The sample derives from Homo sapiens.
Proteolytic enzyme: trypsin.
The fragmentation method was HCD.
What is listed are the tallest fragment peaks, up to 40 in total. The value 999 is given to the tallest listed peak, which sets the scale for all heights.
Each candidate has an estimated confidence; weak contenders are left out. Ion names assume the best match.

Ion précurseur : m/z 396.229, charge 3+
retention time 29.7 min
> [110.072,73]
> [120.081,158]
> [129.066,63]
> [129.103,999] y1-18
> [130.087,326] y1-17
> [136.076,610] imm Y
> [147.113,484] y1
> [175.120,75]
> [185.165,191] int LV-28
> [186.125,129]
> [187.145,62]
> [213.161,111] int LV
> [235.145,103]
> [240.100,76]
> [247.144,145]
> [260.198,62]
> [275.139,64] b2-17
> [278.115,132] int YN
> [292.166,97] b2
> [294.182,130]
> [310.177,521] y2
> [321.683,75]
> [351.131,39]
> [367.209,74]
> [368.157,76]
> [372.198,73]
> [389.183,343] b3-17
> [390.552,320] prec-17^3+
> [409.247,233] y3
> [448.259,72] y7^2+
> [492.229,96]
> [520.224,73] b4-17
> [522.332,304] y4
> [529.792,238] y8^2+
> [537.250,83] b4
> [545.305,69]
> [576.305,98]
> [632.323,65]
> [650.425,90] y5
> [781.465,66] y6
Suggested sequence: KYNMKLVYK
Confidence: 99%
Could also be: none found
Mods: none
Molecular formula: C56H91N13O13S
Intensity explained: 75%
Bond coverage: 8 of 8
Protein: mRNA cap guanine-N(7) methyltransferase (RNMT, O43148)
Residues: 384-392
Species: Homo sapiens
Precursor neutral mass: 1185.665 Da